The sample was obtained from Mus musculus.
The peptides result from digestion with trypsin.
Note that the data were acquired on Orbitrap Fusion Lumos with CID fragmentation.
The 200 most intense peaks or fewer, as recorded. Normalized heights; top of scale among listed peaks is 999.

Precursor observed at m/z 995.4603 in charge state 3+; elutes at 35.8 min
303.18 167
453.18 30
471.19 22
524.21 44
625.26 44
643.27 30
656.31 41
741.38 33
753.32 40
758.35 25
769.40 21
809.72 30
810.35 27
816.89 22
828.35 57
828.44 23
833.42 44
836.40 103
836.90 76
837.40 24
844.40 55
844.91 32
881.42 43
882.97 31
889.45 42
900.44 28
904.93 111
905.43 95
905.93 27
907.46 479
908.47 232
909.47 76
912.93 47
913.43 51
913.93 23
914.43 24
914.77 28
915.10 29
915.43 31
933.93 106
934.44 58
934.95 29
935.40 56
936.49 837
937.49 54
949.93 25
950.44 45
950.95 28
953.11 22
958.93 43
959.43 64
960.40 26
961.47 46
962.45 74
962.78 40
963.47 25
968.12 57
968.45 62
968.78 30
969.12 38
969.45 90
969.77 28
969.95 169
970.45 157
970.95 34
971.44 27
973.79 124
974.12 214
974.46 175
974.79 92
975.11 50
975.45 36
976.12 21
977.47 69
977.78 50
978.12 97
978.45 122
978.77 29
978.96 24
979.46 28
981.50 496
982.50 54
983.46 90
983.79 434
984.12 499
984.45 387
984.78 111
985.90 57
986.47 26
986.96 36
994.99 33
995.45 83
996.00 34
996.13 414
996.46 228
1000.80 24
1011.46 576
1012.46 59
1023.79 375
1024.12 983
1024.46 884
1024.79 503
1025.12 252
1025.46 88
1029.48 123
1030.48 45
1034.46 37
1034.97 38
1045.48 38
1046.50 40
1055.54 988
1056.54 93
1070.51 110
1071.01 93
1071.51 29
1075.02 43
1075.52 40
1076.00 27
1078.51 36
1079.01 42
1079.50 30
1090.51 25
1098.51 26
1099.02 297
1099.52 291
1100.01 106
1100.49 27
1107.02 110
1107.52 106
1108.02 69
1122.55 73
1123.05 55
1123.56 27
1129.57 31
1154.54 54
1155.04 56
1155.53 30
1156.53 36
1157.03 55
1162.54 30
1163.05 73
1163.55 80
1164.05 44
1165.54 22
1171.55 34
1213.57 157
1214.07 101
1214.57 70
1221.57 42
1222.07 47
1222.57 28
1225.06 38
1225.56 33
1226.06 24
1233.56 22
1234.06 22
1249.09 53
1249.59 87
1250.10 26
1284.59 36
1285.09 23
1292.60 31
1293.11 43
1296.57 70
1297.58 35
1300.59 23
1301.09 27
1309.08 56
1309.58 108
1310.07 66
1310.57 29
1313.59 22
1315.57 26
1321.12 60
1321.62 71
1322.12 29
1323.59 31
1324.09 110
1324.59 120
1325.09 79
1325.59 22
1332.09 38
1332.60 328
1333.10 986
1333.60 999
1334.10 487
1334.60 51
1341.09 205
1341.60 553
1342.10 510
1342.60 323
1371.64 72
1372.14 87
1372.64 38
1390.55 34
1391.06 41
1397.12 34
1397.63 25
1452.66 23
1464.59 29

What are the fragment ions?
[(303.18, "y2 +QR"), (656.31, "y5 +HTD"), (769.40, "y6 +L"), (900.44, "y7 +M"), (1029.48, "y8 +E"), (758.35, "y12++"), (836.40, "y14++ +GV"), (904.93, "y15++ +H"), (1070.51, "y18++ +PAY"), (1099.02, "y19++ +G"), (1163.05, "y20++ +Q"), (1213.57, "y21++ +T"), (1249.09, "y22++ +A"), (1292.60, "y23++ +S"), (1321.12, "y24++ +G"), (1371.64, "y25++ +T"), (914.77, "y25+++"), (1313.59, "b13"), (1233.56, "b23++"), (1341.60, "b25++ +TD"), (1090.51, "y19-NH3++"), (1154.54, "y20-NH3++"), (471.19, "b5-NH3"), (643.27, "b7-NH3"), (828.35, "b9-NH3"), (1296.57, "b13-NH3"), (1452.66, "b15-NH3"), (969.45, "b19-H2O++"), (969.95, "b19-NH3++"), (1034.46, "b20-NH3++"), (1156.53, "b22-NH3++"), (1225.06, "b23-NH3++"), (1332.60, "b25-H2O++"), (1333.10, "b25-NH3++"), (1397.12, "b26-NH3++"), (836.90, "y14++ 13C"), (837.40, "y14++ 13C2"), (905.43, "y15++ 13C"), (905.93, "y15++ 13C2"), (915.10, "y25+++ 13C"), (915.43, "y25+++ 13C2"), (970.45, "b19-NH3++ 13C"), (970.95, "b19-NH3++ 13C2"), (971.44, "b19-NH3++ 13C3"), (1030.48, "y8 13C"), (1034.97, "b20-NH3++ 13C"), (1071.01, "y18++ 13C"), (1071.51, "y18++ 13C2"), (1099.52, "y19++ 13C"), (1100.01, "y19++ 13C2"), (1155.04, "y20-NH3++ 13C"), (1155.53, "y20-NH3++ 13C2"), (1157.03, "b22-NH3++ 13C"), (1163.55, "y20++ 13C"), (1164.05, "y20++ 13C2"), (1214.07, "y21++ 13C"), (1214.57, "y21++ 13C2"), (1225.56, "b23-NH3++ 13C"), (1226.06, "b23-NH3++ 13C2"), (1234.06, "b23++ 13C"), (1249.59, "y22++ 13C"), (1250.10, "y22++ 13C2"), (1293.11, "y23++ 13C"), (1297.58, "b13-NH3 13C"), (1321.62, "y24++ 13C"), (1322.12, "y24++ 13C2"), (1333.60, "b25-NH3++ 13C"), (1334.10, "b25-NH3++ 13C2"), (1334.60, "b25-NH3++ 13C3"), (1342.10, "b25++ 13C"), (1342.60, "b25++ 13C2"), (1372.14, "y25++ 13C"), (1372.64, "y25++ 13C2"), (1397.63, "b26-NH3++ 13C")]

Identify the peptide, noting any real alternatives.
1. QNTGSATQGPAYHGVNRTDEMLHTDQR (confident, 99%)